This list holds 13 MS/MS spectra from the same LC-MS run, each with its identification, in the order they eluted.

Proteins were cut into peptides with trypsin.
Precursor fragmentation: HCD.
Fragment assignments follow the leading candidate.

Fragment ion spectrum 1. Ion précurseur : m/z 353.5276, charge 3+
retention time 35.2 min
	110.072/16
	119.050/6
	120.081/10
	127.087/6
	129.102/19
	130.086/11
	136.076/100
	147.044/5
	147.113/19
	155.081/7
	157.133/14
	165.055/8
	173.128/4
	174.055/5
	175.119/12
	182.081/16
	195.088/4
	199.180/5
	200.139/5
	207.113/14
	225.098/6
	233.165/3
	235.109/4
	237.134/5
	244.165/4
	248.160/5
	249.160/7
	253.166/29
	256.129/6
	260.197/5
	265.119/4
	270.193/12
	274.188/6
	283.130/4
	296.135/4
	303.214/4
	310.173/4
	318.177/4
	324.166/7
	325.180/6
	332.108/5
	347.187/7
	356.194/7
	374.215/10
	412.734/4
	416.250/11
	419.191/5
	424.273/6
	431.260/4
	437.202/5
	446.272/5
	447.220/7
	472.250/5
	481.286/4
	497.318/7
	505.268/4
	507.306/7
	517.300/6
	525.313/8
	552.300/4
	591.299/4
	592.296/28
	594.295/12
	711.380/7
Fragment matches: 136.076: imm. Y, 129.102: y1-H2O, 147.113: y1, 110.072: imm. H, 207.113: a2, 416.250: y4, 130.086: y1-NH3, 711.380: y7, 356.194: y7²⁺, 347.187: y7-H2O²⁺, 517.300: y5, 248.160: y2, 412.734: y8²⁺, 296.135: internal GHT, 235.109: b2
Rank 1: YAIGHTPATK
Certainty: 99%

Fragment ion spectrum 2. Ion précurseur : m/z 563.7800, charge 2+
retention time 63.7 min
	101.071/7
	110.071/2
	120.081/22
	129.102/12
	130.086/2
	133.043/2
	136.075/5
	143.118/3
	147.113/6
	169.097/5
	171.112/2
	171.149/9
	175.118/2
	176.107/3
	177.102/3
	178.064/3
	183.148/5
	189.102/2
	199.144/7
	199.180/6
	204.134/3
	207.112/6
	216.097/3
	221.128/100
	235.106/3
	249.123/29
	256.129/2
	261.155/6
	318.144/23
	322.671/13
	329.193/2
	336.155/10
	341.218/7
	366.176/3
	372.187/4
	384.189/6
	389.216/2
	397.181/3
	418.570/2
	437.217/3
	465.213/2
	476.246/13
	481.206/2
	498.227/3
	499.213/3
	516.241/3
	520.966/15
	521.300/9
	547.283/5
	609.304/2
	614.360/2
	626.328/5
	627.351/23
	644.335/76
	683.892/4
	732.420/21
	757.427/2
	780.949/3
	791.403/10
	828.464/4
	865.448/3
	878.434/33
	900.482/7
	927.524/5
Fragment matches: 221.128: a2, 644.335: y6, 878.434: y8, 249.123: b2, 318.144: b3-H2O, 120.081: imm. F, 476.246: y4, 322.671: y6²⁺, 129.102: y1-H2O, 791.403: y7, 336.155: b3, 101.071: imm. Q, 261.155: y2, 207.112: internal FS-CO, 384.189: internal PASQ, 147.113: y1, 169.097: internal PA, 547.283: y5, 626.328: y6-H2O, 372.187: y3-NH3, 498.227: internal PASQN, 235.106: internal FS, 216.097: internal SQ, 465.213: b4-H2O, 130.086: y1-NH3, 389.216: y3, 256.129: internal PAS
Rank 1: TFSFPASQNK
Certainty: 99%

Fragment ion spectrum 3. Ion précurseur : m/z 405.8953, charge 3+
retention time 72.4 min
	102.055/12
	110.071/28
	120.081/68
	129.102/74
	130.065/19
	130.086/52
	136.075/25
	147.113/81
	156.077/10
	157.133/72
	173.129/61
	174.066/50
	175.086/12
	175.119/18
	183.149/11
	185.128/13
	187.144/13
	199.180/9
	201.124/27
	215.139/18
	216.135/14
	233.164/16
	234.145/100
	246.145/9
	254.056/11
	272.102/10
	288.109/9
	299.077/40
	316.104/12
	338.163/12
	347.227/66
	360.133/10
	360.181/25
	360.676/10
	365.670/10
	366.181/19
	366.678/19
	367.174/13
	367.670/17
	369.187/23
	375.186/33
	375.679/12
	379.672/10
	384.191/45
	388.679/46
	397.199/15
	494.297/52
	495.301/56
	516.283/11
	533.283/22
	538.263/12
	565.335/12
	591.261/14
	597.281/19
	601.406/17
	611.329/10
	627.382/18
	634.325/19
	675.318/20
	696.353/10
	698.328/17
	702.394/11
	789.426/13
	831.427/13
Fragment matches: 147.113: y1, 129.102: y1-H2O, 157.133: a2, 120.081: imm. F, 130.086: y1-NH3, 110.071: imm. H, 185.128: b2, 565.335: y5, 102.055: imm. E, 516.283: y9²⁺, 702.394: y6
Rank 1: AISLEHTGIFK
Certainty: 85%

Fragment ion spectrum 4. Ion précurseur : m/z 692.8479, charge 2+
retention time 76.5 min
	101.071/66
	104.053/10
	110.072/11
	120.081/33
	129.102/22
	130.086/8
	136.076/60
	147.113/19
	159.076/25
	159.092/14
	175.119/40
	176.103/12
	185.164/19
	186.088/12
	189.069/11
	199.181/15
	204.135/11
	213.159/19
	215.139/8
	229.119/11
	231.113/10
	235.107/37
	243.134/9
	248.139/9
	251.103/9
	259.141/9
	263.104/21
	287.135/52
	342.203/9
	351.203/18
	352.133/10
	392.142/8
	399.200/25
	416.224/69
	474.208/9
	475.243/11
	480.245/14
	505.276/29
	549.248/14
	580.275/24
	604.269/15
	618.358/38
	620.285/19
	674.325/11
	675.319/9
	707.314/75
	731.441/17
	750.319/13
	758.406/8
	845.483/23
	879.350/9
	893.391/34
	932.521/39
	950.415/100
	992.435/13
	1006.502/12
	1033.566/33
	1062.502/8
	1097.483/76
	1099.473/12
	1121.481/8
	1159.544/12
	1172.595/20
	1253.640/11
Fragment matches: 136.076: imm. Y, 175.119: y1, 932.521: y9, 618.358: y6, 1033.566: y10, 505.276: y5, 845.483: y8, 731.441: y7, 750.319: b7-NH3, 189.069: b2, 1253.640: y12, 104.053: imm. M, 352.133: b3
Rank 1: MGYTSNLISSGVR
Certainty: 99%

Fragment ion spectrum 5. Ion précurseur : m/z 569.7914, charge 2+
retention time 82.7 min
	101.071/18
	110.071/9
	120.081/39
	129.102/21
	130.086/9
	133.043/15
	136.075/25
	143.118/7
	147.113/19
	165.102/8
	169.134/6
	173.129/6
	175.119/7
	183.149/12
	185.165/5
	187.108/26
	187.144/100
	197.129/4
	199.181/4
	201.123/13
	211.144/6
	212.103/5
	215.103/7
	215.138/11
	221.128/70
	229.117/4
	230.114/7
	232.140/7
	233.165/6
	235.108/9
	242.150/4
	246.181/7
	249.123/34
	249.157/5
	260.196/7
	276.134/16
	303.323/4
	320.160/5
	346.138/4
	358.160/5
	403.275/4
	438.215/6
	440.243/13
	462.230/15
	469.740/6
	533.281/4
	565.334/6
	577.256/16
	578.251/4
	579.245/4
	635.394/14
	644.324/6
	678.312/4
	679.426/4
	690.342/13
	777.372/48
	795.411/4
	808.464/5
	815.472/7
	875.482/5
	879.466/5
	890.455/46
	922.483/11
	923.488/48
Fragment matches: 221.128: a2, 777.372: y7, 890.455: y8, 120.081: imm. F, 249.123: b2, 577.256: y5, 462.230: y4, 690.342: y6, 232.140: y2, 175.119: y1
Rank 1: TFLSLDTEGR
Certainty: 99%

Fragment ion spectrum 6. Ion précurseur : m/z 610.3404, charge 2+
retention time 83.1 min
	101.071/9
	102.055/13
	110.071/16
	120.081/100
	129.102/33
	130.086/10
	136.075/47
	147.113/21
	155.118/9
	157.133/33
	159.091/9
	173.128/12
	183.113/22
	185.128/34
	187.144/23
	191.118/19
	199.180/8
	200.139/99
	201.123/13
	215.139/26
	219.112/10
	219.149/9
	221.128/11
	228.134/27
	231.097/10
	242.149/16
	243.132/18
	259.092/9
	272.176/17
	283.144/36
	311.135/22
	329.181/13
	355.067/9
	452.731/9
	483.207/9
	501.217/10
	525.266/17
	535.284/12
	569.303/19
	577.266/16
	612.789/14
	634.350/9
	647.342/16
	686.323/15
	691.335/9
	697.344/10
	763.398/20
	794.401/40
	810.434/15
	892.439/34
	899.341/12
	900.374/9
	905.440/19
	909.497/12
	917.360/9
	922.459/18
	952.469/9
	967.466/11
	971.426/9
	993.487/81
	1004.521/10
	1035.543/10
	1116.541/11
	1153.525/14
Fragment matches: 120.081: imm. F, 200.139: y2-H2O, 794.401: y7, 185.128: b2, 157.133: a2, 129.102: y1-H2O, 147.113: y1, 905.440: y8-NH3, 922.459: y8, 647.342: y6, 329.181: y3-NH3, 201.123: y2-NH3, 130.086: y1-NH3, 1035.543: y9, 452.731: y8-H2O²⁺, 101.071: imm. Q
Rank 1: ALLQFSDVQAK
Certainty: 99%

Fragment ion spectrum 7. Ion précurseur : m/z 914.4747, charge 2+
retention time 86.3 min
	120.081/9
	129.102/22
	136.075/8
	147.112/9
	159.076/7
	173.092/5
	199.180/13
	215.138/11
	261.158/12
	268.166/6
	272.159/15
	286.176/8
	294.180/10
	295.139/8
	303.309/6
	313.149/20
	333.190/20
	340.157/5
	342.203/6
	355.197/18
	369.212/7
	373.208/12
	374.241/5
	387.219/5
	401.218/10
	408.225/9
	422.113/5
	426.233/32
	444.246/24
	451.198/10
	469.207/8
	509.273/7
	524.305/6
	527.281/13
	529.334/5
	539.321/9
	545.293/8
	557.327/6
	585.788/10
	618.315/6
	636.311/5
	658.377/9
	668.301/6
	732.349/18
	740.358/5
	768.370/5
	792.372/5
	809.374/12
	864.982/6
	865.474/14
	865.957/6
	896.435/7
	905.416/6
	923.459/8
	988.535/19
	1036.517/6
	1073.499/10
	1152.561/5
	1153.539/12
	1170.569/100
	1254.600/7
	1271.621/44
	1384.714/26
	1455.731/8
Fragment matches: 1170.569: y10, 1271.621: y11, 426.233: b5-H2O, 1384.714: y12, 444.246: b5, 129.102: y1-H2O, 313.149: internal TPN, 355.197: b4-H2O, 732.349: y6, 272.159: b3, 261.158: y2, 1153.539: y10-NH3, 373.208: b4, 215.138: internal IT, 585.788: y10²⁺, 539.321: b6-H2O, 658.377: b7, 147.112: y1, 295.139: internal TPN-H2O, 286.176: internal AIT, 1455.731: y13, 1254.600: y11-NH3, 159.076: b2, 618.315: y5, 668.301: internal PNQVND, 557.327: b6, 268.166: internal AIT-H2O, 636.311: y11²⁺, 1152.561: y10-H2O, 529.334: a6, 374.241: y3, 173.092: internal TA
Rank 1: SAITALTPNQVNDELNK
Certainty: 99%

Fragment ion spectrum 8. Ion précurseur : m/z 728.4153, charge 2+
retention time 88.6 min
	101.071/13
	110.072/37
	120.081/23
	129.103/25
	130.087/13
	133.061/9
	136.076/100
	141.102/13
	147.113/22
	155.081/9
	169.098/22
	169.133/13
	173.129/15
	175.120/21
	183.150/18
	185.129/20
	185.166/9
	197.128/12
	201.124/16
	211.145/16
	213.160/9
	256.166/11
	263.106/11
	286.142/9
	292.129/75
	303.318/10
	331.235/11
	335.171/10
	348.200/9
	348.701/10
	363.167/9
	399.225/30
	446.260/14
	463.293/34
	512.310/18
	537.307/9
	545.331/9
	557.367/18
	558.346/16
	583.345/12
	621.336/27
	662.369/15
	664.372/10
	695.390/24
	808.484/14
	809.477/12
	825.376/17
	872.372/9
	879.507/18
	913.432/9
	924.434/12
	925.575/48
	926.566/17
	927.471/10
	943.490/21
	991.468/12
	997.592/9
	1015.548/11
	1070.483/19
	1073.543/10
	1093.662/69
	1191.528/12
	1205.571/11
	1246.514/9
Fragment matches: 136.076: imm. Y, 292.129: b3, 1093.662: y11, 925.575: y9, 463.293: y9²⁺, 399.225: internal TPSL, 129.103: y1-H2O, 147.113: y1, 557.367: y5, 101.071: a2, 130.087: y1-NH3, 335.171: a4, 363.167: b4, 537.307: internal PAPVAT, 286.142: internal TPS
Rank 1: GAYAPAPVATPSLLK
Certainty: 85%

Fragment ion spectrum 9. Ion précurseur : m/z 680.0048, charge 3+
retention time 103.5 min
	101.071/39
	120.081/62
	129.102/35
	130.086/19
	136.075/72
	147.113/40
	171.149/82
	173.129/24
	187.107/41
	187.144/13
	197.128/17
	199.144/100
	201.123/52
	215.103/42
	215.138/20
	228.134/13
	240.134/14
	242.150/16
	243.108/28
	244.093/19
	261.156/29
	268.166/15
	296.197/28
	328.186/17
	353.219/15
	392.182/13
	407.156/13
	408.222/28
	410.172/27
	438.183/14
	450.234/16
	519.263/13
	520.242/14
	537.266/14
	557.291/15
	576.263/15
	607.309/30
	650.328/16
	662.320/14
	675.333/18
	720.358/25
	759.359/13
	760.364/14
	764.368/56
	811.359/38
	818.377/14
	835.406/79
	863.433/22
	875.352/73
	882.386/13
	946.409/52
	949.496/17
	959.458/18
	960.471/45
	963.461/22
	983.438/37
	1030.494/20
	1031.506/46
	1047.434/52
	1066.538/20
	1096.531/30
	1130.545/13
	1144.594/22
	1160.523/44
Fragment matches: 835.406: y7, 136.075: imm. Y, 120.081: imm. F, 764.368: y6, 201.123: b2, 147.113: y1, 101.071: imm. Q, 129.102: y1-H2O, 261.156: y2, 296.197: b3-H2O, 408.222: y3, 720.358: b6, 173.129: a2, 963.461: y8, 130.086: y1-NH3, 650.328: y5, 557.291: b5, 520.242: internal LQDY, 818.377: y7-NH3, 519.263: y4-NH3, 392.182: internal DYL, 407.156: internal QDY
Rank 1: LSLQDYLNQQANNQFNK
Certainty: 99%

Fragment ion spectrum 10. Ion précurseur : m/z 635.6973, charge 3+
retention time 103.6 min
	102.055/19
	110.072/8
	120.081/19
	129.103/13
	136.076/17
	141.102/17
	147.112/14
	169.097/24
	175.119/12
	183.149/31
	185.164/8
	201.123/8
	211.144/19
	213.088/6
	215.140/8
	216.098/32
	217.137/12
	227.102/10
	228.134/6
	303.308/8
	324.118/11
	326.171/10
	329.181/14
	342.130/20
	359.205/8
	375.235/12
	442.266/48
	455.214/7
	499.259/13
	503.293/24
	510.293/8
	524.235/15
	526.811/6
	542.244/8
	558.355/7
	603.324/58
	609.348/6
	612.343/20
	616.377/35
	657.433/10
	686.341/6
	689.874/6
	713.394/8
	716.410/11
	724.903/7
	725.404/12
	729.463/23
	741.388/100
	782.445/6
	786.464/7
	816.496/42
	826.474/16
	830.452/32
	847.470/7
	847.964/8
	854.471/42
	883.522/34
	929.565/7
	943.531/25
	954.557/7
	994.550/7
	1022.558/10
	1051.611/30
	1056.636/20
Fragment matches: 741.388: b7, 442.266: y8²⁺, 854.471: b8, 883.522: y8, 1051.611: y10, 612.343: b6, 102.055: imm. E, 826.474: a8, 147.112: y1, 499.259: b5, 129.103: y1-H2O, 1022.558: b10, 657.433: y6, 326.171: internal PEV, 510.293: internal PEVLA, 713.394: a7, 558.355: y5, 786.464: y7, 954.557: y9
Rank 1: RGDLGIEIPAPEVLAVQK
Certainty: 99%

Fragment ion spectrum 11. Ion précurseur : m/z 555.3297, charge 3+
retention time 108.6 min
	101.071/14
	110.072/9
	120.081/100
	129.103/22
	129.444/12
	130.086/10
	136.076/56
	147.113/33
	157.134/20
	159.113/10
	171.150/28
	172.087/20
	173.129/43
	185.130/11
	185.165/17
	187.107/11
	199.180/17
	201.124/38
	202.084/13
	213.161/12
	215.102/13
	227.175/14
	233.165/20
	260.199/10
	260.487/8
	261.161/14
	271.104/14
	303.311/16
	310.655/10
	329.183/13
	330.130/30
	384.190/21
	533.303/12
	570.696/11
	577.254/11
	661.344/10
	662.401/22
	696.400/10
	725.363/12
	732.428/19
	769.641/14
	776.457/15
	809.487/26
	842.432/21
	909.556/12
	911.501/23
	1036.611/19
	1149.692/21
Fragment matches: 173.129: a2, 201.124: b2, 147.113: y1, 809.487: y7, 129.103: y1-H2O, 384.190: b5-H2O, 1149.692: y10, 1036.611: y9, 732.428: y14²⁺, 101.071: imm. Q, 696.400: y6, 260.199: y2, 130.086: y1-NH3, 110.072: imm. H
Rank 1: LSGGSLIQVLHEGLLK
Certainty: 90%

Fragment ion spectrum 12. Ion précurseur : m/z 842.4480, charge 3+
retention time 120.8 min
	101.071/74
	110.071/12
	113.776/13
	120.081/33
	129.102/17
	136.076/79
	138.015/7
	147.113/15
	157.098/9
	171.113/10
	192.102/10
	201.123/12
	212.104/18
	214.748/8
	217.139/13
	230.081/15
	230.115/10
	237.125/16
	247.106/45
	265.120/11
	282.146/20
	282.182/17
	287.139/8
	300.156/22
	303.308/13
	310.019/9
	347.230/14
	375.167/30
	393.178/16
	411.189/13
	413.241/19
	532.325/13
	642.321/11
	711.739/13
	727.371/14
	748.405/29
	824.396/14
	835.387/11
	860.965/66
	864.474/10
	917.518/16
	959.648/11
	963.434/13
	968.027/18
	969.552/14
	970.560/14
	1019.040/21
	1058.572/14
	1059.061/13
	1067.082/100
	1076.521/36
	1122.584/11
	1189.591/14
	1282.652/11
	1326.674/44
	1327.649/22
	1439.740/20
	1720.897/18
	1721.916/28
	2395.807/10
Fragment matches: 1067.082: y20²⁺, 136.076: imm. Y, 101.071: imm. Q, 860.965: y16²⁺, 247.106: b2-H2O, 1326.674: y12, 1076.521: y10, 375.167: b3-H2O, 300.156: internal PTT, 282.146: internal PTT-H2O, 1439.740: y13, 413.241: internal PTTL, 212.104: internal TQ-H2O, 968.027: y18²⁺, 1720.897: y16, 282.182: internal LPA, 129.102: y1-H2O, 237.125: a2, 393.178: b3, 917.518: y17²⁺, 147.113: y1, 347.230: y3, 1189.591: y11, 1058.572: y20-NH3²⁺, 532.325: internal PALIH, 963.434: y9, 110.071: imm. H, 201.123: internal SL, 835.387: y8, 265.120: b2, 1122.584: y21-NH3²⁺, 230.115: internal TQ
Rank 1: YTQPTTLPALIHILQNGSDDSLK
Certainty: 99%

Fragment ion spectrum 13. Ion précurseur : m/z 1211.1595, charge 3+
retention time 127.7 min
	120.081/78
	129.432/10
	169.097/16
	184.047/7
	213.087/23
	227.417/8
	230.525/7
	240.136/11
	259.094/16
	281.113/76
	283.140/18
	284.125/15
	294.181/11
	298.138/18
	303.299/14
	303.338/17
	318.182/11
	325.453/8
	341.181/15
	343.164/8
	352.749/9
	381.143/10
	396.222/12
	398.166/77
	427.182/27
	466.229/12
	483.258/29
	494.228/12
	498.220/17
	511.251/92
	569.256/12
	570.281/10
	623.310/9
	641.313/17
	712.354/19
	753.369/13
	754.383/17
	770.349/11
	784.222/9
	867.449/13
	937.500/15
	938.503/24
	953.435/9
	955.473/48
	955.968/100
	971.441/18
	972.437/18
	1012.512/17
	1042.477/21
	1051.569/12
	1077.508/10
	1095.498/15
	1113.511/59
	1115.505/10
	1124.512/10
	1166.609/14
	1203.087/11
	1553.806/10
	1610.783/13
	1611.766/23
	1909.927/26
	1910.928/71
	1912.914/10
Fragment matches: 120.081: imm. F, 281.113: y2, 1113.511: b14, 483.258: b6, 427.182: internal PAEE, 1042.477: b13, 712.354: b9, 972.437: b12 iso1, 971.441: b12, 298.138: internal PAE, 641.313: b8, 498.220: internal PAEEA, 341.181: internal PAAT, 1095.498: b14-H2O, 569.256: internal PAEEAA, 240.136: b3, 318.182: internal FGL, 570.281: b7, 623.310: b8-H2O, 953.435: b12-H2O
Rank 1: AAPAATSAASGDAAPAEEAAAEEEEESDDDM(+15.99)GFGLFD
Certainty: 90%